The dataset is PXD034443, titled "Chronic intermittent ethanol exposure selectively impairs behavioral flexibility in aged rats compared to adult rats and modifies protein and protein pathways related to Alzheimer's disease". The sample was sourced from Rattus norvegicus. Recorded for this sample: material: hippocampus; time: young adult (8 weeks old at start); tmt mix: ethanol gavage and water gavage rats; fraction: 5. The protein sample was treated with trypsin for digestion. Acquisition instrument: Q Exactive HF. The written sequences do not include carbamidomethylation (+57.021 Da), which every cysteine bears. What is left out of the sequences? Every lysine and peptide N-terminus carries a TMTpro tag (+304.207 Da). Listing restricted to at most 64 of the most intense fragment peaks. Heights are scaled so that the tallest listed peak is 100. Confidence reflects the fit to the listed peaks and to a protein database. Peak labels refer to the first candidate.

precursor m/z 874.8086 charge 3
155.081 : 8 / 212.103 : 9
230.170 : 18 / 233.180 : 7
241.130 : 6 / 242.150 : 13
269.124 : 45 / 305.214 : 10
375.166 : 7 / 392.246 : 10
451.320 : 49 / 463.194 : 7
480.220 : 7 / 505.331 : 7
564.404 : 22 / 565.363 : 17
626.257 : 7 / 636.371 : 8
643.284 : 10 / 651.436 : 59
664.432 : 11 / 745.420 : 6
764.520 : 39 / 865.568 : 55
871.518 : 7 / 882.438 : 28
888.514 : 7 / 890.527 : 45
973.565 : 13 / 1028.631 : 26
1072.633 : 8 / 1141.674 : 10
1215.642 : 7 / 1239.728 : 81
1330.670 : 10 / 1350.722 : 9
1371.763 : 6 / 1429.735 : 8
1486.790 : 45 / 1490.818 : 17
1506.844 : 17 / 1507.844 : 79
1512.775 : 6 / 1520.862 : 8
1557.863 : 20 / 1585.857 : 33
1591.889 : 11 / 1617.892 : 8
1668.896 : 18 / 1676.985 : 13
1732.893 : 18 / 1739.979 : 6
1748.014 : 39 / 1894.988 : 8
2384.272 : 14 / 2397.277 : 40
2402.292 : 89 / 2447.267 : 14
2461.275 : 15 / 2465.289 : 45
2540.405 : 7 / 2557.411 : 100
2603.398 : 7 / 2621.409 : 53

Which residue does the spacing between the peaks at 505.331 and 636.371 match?
The spacing comes out at 131.040. That corresponds to methionine (M), residue mass 131.040.

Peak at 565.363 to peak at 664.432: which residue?
gap=99.069; residue=valine (V); residue mass=99.068

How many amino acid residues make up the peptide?
Length: 15 residues.

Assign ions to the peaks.
305.214 = cleaved tag | 392.246 = b1 | 451.320 = y1 | 505.331 = b2 | 565.363 = y2 | 636.371 = b3 | 664.432 = y3 | 882.438 = b5 | 890.527 = y5 | 973.565 = y6-CH4SO | 1072.633 = y7-CH4SO | 1371.763 = b7 | 1486.790 = b8 | 1557.863 = a9 | 1585.857 = b9 | 1668.896 = b10-CH4SO | 1676.985 = y10-CH4SO | 1732.893 = b10 | 1894.988 = b12-CH4SO

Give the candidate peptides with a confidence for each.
{"SIMMDGKDVM(ox)PEVNK": "99%"}

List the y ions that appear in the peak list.
y1, y2, y3 and y5.

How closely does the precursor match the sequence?
Taking 874.8089 as the calculated m/z, the error equals -0.3 ppm.